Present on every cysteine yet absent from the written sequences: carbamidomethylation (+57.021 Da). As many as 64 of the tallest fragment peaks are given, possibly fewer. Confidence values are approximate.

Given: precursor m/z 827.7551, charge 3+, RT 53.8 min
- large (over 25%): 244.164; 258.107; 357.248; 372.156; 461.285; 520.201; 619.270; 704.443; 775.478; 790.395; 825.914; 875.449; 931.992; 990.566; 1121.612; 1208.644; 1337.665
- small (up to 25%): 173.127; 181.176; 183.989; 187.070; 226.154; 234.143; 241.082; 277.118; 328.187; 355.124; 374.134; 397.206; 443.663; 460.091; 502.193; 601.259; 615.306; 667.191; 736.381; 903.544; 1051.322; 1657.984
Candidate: AGEFDVIVAGGQESMSQAPHLLPK 0.99
Chemical formula: C109H173N29O35S | Share of listed intensity explained: 75% | Protein: Probable acetyl-CoA acetyltransferase (MSMEG_4920, A0R1Y7) | Organism: Mycolicibacterium smegmatis | Neutral mass: 2480.243 Da
Fragment ions: internal-GE 187.070; y2-H2O 226.154; y2 244.164; b3 258.107; internal-EF 277.118; internal-DVI 328.187; y3 357.248; internal-PHLL 461.285; b5-H2O 502.193; b5 520.201; b6-H2O 601.259; b6 619.270; y6 704.443; y7 775.478; y15²⁺ 790.395; y16²⁺ 825.914; y17²⁺ 875.449; y8 903.544; y18²⁺ 931.992; y9 990.566; y10 1121.612; y11 1208.644

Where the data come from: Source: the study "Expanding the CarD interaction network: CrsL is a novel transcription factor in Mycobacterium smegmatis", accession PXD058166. The material is from Mycolicibacterium smegmatis. The sample: material: cells; genotype: ApeB-FLAG; treatment: anhydrotetracycline induction; dose: 10 ng/mL anhydrotetracycline; time: stationary phase (24 h); medium: Middlebrook 7H9 with 0.2% glycerol and 0.05% Tween 80; extract: anti-FLAG immunoprecipitation eluate. Protease used: trypsin. Instrument: Orbitrap Fusion Lumos (fragmentation by HCD).